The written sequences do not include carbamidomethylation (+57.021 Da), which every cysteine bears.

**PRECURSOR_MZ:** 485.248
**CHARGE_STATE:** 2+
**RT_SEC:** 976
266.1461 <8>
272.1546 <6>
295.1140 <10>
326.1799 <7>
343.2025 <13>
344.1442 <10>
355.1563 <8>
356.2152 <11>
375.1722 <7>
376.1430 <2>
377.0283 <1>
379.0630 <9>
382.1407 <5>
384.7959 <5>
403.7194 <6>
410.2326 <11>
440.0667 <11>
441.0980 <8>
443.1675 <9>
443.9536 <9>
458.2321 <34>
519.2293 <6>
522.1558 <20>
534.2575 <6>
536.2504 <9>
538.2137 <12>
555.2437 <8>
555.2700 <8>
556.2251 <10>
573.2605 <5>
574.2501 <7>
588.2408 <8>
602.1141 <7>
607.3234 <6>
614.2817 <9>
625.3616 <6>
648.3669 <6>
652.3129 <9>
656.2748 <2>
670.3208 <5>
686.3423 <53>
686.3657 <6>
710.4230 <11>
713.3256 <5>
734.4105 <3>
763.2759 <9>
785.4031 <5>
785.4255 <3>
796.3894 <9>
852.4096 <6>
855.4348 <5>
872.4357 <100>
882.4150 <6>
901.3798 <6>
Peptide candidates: {"PSVLDDAPR": "near certain, 99%"}
Chemical formula: C41H68N12O15
Matched intensity: 45%
Bonds covered: 6 of 8
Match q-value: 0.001
Precursor neutral mass: 968.481 Da
Order taken from the database: A7-R9
Assignments: 266.1461 = b3-H2O; 326.1799 = y3-NH3; 343.2025 = y3; 344.1442 = int(LDD); 458.2321 = y4; 555.2437 = y5-H2O; 556.2251 = y5-NH3; 573.2605 = y5; 686.3423 = y6; 785.4255 = y7; 855.4348 = y8-NH3; 872.4357 = y8

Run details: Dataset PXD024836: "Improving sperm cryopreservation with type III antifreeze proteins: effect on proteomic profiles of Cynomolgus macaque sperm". Conditions of this sample: organism: Macaca fascicularis; material: sperm. Proteolysis was carried out with trypsin. The measurements were made on timsTOF Pro.